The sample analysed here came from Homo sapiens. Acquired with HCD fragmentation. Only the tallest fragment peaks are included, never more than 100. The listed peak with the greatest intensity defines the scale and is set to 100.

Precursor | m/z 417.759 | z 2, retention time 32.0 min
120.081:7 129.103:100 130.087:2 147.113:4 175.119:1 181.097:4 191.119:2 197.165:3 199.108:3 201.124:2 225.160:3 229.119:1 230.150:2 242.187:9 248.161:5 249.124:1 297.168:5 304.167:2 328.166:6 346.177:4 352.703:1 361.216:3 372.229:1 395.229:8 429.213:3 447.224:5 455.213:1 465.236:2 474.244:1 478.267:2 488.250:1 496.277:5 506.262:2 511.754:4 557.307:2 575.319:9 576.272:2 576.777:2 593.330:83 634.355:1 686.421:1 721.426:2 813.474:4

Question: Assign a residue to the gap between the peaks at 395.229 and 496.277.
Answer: Spacing 101.048 -> threonine (T), residue mass 101.048.

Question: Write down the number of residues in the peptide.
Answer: 7 residues in total.

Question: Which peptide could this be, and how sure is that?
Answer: LKPTFTK
Confidence: secure

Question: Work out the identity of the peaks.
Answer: {"120.081": "imm F", "129.103": "y1-H2O", "130.087": "y1-NH3", "147.113": "y1", "181.097": "int PT-H2O", "199.108": "int PT", "225.160": "b2-NH3", "230.150": "y2-H2O", "242.187": "b2", "248.161": "y2", "249.124": "int TF", "297.168": "y5²⁺", "328.166": "int PTF-H2O", "346.177": "int PTF", "352.703": "y6-NH3²⁺", "361.216": "y6²⁺", "395.229": "y3", "447.224": "int PTFT", "478.267": "y4-H2O", "496.277": "y4", "575.319": "y5-H2O", "593.330": "y5", "721.426": "y6"}